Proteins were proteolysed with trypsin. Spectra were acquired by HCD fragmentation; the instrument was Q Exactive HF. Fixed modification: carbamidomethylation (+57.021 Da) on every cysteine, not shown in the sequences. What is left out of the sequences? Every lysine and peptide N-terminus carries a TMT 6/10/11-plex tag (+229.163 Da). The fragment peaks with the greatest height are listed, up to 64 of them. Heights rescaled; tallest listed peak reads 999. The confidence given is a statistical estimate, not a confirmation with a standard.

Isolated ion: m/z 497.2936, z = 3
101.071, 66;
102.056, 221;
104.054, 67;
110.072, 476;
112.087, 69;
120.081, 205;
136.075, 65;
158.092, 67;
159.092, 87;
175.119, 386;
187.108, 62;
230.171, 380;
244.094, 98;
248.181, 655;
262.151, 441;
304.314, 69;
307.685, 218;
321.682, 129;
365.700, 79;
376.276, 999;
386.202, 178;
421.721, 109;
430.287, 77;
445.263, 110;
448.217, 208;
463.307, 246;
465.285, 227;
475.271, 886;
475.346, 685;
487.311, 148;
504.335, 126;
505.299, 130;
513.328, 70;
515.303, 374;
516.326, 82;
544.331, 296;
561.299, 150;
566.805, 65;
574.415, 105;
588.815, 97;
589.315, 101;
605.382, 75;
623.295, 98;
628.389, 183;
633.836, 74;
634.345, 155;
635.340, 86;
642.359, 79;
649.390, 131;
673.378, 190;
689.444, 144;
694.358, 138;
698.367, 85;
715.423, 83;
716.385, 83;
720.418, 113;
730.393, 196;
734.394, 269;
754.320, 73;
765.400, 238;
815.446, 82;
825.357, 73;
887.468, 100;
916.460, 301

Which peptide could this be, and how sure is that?
ASGVEGADVVK
Certainty: 99%
Competing matches: none in contention

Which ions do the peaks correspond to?
ion	m/z
y1	376.28
y2	475.35
intact tag	230.17
b8	916.46
b4	544.33
imm(E)	102.06
b6	730.39
b5	673.38
y4	689.44
b3	445.26
y3	574.42
int(GAD)	244.09
Apparently also in the isolation window: VADISGDTQK, charge 3, m/z 497.95; its peaks: y2 504.34, b3 515.30, y3 605.38, b4 628.39, b5 715.42, b7 887.47